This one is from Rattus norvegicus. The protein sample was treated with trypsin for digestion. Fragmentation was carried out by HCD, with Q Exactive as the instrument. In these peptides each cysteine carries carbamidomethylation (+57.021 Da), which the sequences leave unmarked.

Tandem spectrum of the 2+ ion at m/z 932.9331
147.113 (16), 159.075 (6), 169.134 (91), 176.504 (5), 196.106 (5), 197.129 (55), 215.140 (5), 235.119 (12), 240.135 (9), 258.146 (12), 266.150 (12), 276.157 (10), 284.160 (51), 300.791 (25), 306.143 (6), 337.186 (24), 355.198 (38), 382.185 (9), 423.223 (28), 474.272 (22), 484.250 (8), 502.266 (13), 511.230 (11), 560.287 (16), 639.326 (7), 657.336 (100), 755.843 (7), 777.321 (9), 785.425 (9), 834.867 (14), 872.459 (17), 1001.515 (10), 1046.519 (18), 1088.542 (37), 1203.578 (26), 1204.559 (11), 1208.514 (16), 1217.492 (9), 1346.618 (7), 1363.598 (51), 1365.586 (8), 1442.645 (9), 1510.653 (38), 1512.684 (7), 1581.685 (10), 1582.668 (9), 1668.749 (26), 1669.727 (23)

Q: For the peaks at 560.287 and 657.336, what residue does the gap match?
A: Measured gap 97.049 versus residue mass 97.053: a match to proline (P).

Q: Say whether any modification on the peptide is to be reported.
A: None.

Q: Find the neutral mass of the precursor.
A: Neutral mass = 2 × (m/z − 1.00728) = 1863.852 Da.

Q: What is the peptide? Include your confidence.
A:
  PVSAFCDSESKPHFEK	0.99

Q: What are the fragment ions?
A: y1 (147.113), y2 (276.157), y3 (423.223), y4 (560.287), y5 (657.336), y6 (785.425), y7 (872.459), y8 (1001.515), y9 (1088.542), y10 (1203.578), y11 (1363.598), y12 (1510.653), y12(2+) (755.843), y13 (1581.685), y14 (1668.749), y14(2+) (834.867), b2 (197.129), b3 (284.160), b4 (355.198), b5 (502.266), b7 (777.321), b11 (1208.514), b13 (1442.645), y2-H2O (258.146), y5-H2O (639.326), b3-H2O (266.150), b4-H2O (337.186), b5-H2O (484.250), a2 (169.134), a5 (474.272), int SA (159.075), int PH (235.119), int SAF (306.143), int PHF (382.185), int PHFE (511.230)

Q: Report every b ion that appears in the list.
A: b2, b3, b4, b5, b7, b11 and b13.

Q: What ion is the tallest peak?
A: The peak at m/z 657.336 belongs to y5, i.e. the last 5 residues (PHFEK), charge 1+.